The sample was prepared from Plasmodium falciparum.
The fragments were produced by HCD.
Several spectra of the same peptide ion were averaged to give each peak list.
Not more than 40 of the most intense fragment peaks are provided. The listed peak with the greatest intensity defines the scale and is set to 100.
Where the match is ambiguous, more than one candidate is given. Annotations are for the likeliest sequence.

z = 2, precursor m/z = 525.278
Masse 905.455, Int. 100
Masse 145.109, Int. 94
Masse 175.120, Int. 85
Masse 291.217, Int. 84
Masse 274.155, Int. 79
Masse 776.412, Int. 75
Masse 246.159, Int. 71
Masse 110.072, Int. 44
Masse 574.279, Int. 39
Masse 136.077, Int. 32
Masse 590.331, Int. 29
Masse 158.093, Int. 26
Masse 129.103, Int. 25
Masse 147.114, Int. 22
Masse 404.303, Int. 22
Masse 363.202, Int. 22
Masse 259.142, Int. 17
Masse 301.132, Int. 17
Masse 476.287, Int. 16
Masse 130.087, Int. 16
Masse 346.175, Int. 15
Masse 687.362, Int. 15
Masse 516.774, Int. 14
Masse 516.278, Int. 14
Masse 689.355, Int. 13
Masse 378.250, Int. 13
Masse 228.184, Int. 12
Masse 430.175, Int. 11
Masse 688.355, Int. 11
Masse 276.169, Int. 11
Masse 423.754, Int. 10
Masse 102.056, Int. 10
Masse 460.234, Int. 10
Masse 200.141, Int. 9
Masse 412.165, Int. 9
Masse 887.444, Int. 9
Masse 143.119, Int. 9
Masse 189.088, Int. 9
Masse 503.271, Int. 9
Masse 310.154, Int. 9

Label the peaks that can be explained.
intact tag	145.11
y1	175.12
b1	274.16
y6	776.41
a1	246.16
b3	574.28
y5	590.33
y1-NH3	158.09
y3	363.20
y2-NH3	259.14
int. WN	301.13
y4	476.29
y3-NH3	346.18
b4	687.36
parent-NH3 2+	516.77
parent-H2O 2+	516.28
b4 iso1	688.36
y2	276.17
imm E	102.06
b2	460.23
int. ST	189.09

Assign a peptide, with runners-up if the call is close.
[+144.1021]-EWNISTR (99%)

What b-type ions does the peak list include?
b1, b2, b3 and b4.

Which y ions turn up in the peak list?
y1, y2, y3, y4, y5 and y6.

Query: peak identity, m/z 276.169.
The m/z 276.169 peak is y2, meaning the last 2 residues (TR), charge 1+.